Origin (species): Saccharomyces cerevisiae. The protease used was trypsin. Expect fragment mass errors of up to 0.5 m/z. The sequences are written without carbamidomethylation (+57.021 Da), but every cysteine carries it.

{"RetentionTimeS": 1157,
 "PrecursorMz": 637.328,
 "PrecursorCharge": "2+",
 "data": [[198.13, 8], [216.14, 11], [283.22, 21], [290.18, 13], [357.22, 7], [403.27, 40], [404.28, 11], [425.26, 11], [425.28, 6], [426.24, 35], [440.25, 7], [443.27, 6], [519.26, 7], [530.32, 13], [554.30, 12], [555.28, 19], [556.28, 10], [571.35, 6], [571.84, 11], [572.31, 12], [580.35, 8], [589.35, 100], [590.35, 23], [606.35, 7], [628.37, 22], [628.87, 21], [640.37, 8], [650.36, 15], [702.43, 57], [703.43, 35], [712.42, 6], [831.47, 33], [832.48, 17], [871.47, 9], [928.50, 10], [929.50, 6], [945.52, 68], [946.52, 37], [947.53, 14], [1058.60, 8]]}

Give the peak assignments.
290.18 -> y2, 403.27 -> y3, 589.35 -> y4, 702.43 -> y5, 831.47 -> y6, 945.52 -> y7, 1058.60 -> y8, 580.35 -> y9++, 216.14 -> b3, 443.27 -> b5, 572.31 -> b6, 871.47 -> b8, 928.50 -> y7-NH3, 198.13 -> b3-H2O, 425.26 -> b5-H2O, 426.24 -> b5-NH3, 554.30 -> b6-H2O, 555.28 -> b6-NH3, 628.37 -> precursor-H2O++, 404.28 -> y3 13C, 590.35 -> y4 13C, 832.48 -> y6 13C, 929.50 -> y7-NH3 13C, 946.52 -> y7 13C

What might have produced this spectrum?
1. GGTLNELWLDR: almost certain

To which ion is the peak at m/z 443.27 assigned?
At m/z 443.27: b5, corresponding to the first 5 residues (GGTLN), charge 1+.

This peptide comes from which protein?
Vacuolar aminopeptidase 1 (APE1, P14904), residues 161 to 171.

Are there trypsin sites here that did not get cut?
None present.

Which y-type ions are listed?
y2, y3, y4, y5, y6, y7, y8 and y9.